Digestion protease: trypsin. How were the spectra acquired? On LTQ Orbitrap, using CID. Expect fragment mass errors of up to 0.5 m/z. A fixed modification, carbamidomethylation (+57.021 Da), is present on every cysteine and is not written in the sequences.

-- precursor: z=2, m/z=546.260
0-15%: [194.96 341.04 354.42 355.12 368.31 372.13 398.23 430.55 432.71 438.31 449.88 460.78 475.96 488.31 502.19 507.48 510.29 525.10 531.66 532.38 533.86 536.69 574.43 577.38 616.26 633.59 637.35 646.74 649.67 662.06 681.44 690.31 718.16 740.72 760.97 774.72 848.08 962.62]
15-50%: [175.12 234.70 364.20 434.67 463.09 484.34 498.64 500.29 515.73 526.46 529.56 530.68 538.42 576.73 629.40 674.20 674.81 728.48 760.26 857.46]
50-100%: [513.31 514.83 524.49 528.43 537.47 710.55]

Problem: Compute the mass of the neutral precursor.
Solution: 1090.505 Da, calculated as (m/z − 1.00728) × 2.

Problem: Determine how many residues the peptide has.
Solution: The peptide has 9 residues.

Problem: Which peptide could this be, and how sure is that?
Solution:
1) AYEVNPENR (prob. 99%)

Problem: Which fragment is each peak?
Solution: 175.12 (y1), 364.20 (b3), 463.09 (b4), 537.47 (p-H2O++), 577.38 (b5), 629.40 (y5), 674.20 (b6), 728.48 (y6), 857.46 (y7)

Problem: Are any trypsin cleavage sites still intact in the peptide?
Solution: No site was missed.

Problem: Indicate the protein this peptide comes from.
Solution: Alpha-amylase (C8U37_11177, A0A2T5IJK0), residues 111 to 119.